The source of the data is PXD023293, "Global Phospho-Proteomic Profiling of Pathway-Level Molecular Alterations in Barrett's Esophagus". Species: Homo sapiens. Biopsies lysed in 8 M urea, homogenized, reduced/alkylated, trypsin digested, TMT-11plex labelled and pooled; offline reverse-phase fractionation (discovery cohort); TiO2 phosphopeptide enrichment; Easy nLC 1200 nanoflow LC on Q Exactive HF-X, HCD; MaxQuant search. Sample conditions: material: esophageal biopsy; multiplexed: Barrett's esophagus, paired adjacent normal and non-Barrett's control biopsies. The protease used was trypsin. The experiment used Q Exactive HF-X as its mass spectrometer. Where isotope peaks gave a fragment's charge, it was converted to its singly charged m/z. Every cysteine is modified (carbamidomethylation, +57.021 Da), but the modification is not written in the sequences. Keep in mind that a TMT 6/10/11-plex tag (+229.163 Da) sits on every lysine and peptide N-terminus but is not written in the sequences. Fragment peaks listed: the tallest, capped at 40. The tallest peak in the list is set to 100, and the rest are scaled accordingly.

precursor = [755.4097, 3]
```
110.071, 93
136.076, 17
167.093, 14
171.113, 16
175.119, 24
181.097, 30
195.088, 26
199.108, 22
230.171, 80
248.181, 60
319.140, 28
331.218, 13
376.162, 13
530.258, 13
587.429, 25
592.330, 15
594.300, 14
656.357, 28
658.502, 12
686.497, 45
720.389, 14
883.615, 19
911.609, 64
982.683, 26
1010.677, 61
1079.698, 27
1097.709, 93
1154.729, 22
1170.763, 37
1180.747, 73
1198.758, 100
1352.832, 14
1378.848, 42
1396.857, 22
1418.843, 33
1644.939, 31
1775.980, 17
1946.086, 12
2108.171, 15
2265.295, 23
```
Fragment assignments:
110.07  immonium H
136.08  immonium Y
230.17  cleaved tag
319.14  y2
331.22  b1
376.16  y3
592.33  b3
720.39  b4
1418.84  b8
1644.94  b10
1775.98  b11
1946.09  b13
Best hit: TFNQVEIKPEMIGHY (very strong, 99%)
Chemical formula: C98[13C]8H164N22[15N]2O28S
Theoretical neutral mass: 2263.2077 Da
Cleavages seen: 8 of 14
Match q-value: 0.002
Protein match: Small ribosomal subunit protein uS19 (RPS15, P62841)
Location: 101-115
Observed mass: 2263.207 Da
Specificity: one end was not made by the enzyme
Residues whose order the peaks leave open: F2-N3, V5-K8, P9-E10, H14-Y15